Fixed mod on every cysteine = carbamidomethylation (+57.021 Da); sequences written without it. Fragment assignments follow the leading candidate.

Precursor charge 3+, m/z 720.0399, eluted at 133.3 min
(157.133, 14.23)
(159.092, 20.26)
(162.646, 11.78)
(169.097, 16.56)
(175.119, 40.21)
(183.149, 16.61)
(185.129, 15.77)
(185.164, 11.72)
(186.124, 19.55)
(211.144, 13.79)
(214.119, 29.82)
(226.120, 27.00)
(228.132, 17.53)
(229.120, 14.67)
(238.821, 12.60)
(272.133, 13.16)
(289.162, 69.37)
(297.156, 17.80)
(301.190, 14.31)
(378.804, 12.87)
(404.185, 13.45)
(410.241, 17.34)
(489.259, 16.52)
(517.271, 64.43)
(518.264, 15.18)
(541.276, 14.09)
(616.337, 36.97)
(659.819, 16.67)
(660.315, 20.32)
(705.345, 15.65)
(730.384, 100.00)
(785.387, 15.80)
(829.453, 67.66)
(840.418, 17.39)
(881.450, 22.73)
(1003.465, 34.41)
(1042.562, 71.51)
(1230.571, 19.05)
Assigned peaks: y1 175.12 | y2 289.16 | y3 404.19 | y4 517.27 | y5 616.34 | y6 730.38 | y7 829.45 | y10 1042.56 | b3 226.12 | b4 297.16 | b5 410.24 | b6 541.28 | b11 1003.47 | b14 1230.57 | y2-NH3 272.13 | int AL-CO 157.13 | int PA 169.10 | int AL 185.13 | int VN-CO 186.12 | int VN 214.12 | int LGG 228.13 | int ID 229.12
Top hit: GPAALMYGGNALGGVVNVIDNR [99%]
Mods: none
Monoisotopic mass: 2157.1001 Da
Mass error: -1.0 ppm
Bonds covered: 14 of 21
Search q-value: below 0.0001
Protein match: Outer membrane receptor, TonB dependent (Rmet_0123, Q1LS67)
Taxon: Cupriavidus metallidurans
Order taken from the database: G1-A3, Y7-A11

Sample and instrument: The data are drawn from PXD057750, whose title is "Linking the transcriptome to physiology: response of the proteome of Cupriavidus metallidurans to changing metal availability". The biological source of the sample is Cupriavidus metallidurans CH34. Cupriavidus metallidurans CH34 and its plasmid-free derivative AE104 were challenged with a toxic metal mix or starved of metals with EDTA and compared with untreated controls. Label-free bottom-up proteomics measured the proteome changes after 3 hours (1.5 cell duplications), in soluble and membrane fractions. Conditions of this sample: medium: Tris-buffered mineral salt medium with sodium gluconate. Proteolysis: trypsin. MS instrument: Orbitrap Exploris 480 | fragmentation: HCD.